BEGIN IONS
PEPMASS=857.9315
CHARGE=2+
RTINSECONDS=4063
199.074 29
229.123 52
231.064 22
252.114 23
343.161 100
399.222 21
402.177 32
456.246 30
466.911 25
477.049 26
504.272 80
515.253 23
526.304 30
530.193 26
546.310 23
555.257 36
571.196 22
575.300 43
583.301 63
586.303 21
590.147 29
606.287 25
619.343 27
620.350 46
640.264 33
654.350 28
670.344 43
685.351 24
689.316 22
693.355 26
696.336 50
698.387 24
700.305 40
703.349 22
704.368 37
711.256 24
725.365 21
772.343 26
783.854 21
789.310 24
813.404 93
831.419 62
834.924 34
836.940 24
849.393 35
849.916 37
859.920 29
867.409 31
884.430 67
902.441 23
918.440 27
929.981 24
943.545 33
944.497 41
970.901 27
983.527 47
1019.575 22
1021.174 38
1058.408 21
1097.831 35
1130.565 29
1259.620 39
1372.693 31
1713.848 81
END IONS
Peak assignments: 343.161 [b3] | 456.246 [b4] | 504.272 [y4] | 575.300 [y5] | 670.344 [b12(2+)] | 685.351 [y6-H2O] | 700.305 [b6] | 703.349 [y6] | 783.854 [b14-NH3(2+)] | 813.404 [y7-H2O] | 831.419 [y7] | 867.409 [b8-NH3] | 884.430 [b8] | 944.497 [y8] | 1130.565 [y10] | 1259.620 [y11] | 1372.693 [y12]
Best match: LNDLEDALQQAKEDL, 99%
Mods: none; Formula: C72H119N19O29; Matched intensity: 35%; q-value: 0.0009; Peptide ends: one end was not made by the enzyme; Residues whose order the peaks leave open: L1-D3, E13-L15

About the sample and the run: Sample from Chlamydomonas reinhardtii. The study asks how mitochondrial complex I, including the ferredoxin bridge and carbonic anhydrase domain, is assembled in Chlamydomonas reinhardtii, focusing on the assembly factor NDUFAF3. Mitochondria from a strain with C-terminally 3xFLAG-tagged NDUFAF3 were used for anti-FLAG immunoprecipitations, compared with wild-type mitochondria. Protein G immunoprecipitations with or without TYKY antibodies were also run, and interacting proteins were identified by mass spectrometry. Sample conditions: material: purified mitochondria; extract: immunoprecipitation eluate. The sample was digested using trypsin. The peptides were measured on Q Exactive.